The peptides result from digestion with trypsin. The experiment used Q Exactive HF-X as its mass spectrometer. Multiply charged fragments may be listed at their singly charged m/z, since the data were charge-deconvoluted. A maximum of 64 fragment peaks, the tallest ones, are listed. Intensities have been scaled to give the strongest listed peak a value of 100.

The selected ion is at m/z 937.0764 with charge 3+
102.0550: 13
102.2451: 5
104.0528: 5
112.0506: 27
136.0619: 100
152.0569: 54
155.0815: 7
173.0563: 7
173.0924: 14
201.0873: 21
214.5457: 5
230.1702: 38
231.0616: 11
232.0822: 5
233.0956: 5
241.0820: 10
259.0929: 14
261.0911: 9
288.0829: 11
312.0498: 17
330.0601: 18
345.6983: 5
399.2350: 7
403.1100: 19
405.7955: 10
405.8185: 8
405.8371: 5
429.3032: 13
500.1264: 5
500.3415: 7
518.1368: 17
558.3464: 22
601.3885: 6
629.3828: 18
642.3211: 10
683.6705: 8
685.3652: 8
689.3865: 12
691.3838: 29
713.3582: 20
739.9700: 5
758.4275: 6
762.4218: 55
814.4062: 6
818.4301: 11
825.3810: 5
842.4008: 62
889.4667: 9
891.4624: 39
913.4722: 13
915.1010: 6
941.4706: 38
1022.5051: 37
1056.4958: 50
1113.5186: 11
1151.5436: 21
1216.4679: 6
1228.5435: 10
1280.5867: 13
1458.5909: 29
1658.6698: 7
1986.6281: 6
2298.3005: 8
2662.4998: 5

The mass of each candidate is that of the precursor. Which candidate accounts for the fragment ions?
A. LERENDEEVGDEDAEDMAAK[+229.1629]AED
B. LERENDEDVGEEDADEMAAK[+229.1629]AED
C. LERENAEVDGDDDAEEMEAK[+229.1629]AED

C. Series b and y, matched ions: 4 for A, 4 for B and 16 for C.

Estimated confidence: 0.99
Labelled peaks:
| m/z | ion |
|---|---|
| 691.38 | y4+ |
| 762.42 | y5+ +A |
| 891.46 | y6+ +E |
| 1022.51 | y7+ +M |
| 1151.54 | y8+ +E |
| 1280.59 | y9+ +E |
| 399.24 | b3+ +LER |
| 642.32 | b5+ +EN |
| 713.36 | b6+ +A |
| 842.40 | b7+ +E |
| 941.47 | b8+ +V |
| 1056.50 | b9+ +D |
| 1113.52 | b10+ +G |
| 1228.54 | b11+ +D |
| 1458.59 | b13+ +DD |
| 1658.67 | b15+ +AE |
| 825.38 | b7-NH3+ |
| 685.37 | a6+ |
| 814.41 | a7+ |
| 913.47 | a8+ |
| 173.06 | internal-DG |
| 173.09 | internal-AE-CO |
| 201.09 | internal-AE |
| 231.06 | internal-DD |
| 233.10 | internal-EM-CO |
| 241.08 | internal-EE-H2O |
| 259.09 | internal-EE |
| 261.09 | internal-EM |
| 288.08 | internal-DGD |
| 403.11 | internal-DGDD |
| 429.30 | internal-AK[+229.1629] |
| 500.34 | internal-AK[+229.1629]A |
| 558.35 | internal-EAK[+229.1629] |
| 629.38 | internal-EAK[+229.1629]A |
| 689.39 | internal-MEAK[+229.1629] |
| 102.06 | E immonium |
| 104.05 | M immonium |
| 230.17 | intact tag |